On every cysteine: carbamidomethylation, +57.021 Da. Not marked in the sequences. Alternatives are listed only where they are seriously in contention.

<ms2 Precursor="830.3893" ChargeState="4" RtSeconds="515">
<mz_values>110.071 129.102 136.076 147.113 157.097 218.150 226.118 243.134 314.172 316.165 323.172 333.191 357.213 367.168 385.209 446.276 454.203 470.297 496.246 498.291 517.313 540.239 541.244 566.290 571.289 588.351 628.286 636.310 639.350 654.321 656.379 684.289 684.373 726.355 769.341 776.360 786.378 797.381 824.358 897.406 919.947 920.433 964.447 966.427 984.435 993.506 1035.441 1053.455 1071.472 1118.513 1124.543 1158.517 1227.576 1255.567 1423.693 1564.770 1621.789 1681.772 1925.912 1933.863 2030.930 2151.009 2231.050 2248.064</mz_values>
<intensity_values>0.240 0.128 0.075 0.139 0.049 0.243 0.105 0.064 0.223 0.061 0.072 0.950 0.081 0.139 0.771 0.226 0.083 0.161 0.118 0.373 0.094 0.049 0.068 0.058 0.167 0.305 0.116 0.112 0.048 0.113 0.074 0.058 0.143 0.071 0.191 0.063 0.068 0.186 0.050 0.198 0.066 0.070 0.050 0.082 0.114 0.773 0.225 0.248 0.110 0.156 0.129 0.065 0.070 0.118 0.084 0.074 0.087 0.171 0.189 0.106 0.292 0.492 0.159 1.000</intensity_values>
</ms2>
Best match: TQHSSLDQSSPPQSGVSTSYNHPVLGMYDAK
Estimated confidence: 0.99
Alternative assignments: none found
Formula: C141H216N40O51S; Theoretical neutral mass: 3317.5259 Da; Error: +0.7 ppm; Backbone bonds with an ion: 17 of 30; Stretches of unproven order: T1-H3, P12-Q13, G15-H22, P23-V24, G26-M27, Y28-D29
Peaks accounted for: y21 = 2248.064, y9 = 993.506, y20 = 2151.009, b10-H2O = 1053.455, y2 = 218.150, imm. H = 110.071, b8 = 897.406, b7 = 769.341, y18 = 1925.912, y7 = 797.381, y21-NH3 = 2231.050, y1 = 147.113, b3 = 367.168, y21 2+ = 1124.543, y1-H2O = 129.102, y4 = 496.246, b9 = 984.435, b6 = 654.321, b6-H2O = 636.310, b10 = 1071.472, int. PQ = 226.118, b4 = 454.203, b9-H2O = 966.427, imm. Y = 136.076, int. PPQ = 323.172, y11-NH3 = 1227.576, b5 = 541.244, y17 2+ = 919.947, y6 = 684.289, int. PPQSGV = 566.290, int. GV = 157.097

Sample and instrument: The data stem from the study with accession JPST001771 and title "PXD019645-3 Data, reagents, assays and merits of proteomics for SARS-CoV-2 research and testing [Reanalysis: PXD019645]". Sample conditions: material: cells. Digestion protease: trypsin. MS instrument: Orbitrap Fusion Lumos.